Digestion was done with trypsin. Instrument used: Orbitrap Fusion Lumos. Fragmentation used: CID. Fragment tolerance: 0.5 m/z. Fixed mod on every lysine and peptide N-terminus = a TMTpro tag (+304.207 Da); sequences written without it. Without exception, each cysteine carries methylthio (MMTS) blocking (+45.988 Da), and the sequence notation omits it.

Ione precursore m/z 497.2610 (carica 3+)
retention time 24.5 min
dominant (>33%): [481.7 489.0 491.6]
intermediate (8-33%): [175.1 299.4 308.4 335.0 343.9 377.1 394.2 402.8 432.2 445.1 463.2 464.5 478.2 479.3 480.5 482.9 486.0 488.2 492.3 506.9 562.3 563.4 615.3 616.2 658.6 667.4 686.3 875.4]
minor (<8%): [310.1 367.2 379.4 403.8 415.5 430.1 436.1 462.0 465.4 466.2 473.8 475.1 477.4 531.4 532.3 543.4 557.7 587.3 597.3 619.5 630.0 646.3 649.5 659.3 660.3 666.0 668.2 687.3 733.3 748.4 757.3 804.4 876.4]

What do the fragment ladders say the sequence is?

The 3+ precursor at m/z 497.2610 corresponds to a neutral mass of 1488.761 Da.

y series (read from the C-terminus; start 19.018, water plus a proton):
y1 175.1: +156.1 = R
y3 377.1: +202.0 = maybe A + M, or D + S, or T + T; order not shown
y4 478.2: +101.1 = T
y5 615.3: +137.1 = H
y6 686.3: +71.0 = A
y7 757.3: +71.0 = A
From the last y ion to the whole peptide (MH+): 732.5 = an open gap

From the N-terminus, the b series, with one proton (1.007) as its origin:
b2 463.2: +462.2 = maybe A + S, or G + T, after taking off the terminal +304.21; order not shown
b3 562.3: +99.1 = V
b4 619.5: +57.2 = G
b6 804.4: +184.9 = maybe A + N, or G + Q; order not shown
b7 875.4: +71.0 = A

Given the precursor mass, the b ion at 619.5 and the y ion at 757.3 break bonds that are 114.0 apart: N

Combined: [gap 462.2]VGNAAHT[gap 202.0]R. These steps give only the mass of each gap.

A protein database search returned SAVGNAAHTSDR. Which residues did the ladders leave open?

[TMTpro]-SA weighs 462.276, for the gap of 462.2.
SD weighs 202.059, for the gap of 202.0.
Its calculated mass is 1488.761 Da, and the precursor gives 1488.761.

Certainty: almost certain
Ions assigned:
y1: 175.1
y5²⁺: 308.4
y6²⁺: 343.9
y3: 377.1
y7²⁺: 379.4
b6²⁺: 402.8
y8²⁺: 436.1
b2: 463.2
y4: 478.2
prec-H2O³⁺: 491.6
b8²⁺: 506.9
b3: 562.3
y5-H2O: 597.3
y5: 615.3
y5 iso1: 616.2
b4: 619.5
b11²⁺: 658.6
y6: 686.3
y6 iso1: 687.3
y7: 757.3
b6: 804.4
b7: 875.4
b7 iso1: 876.4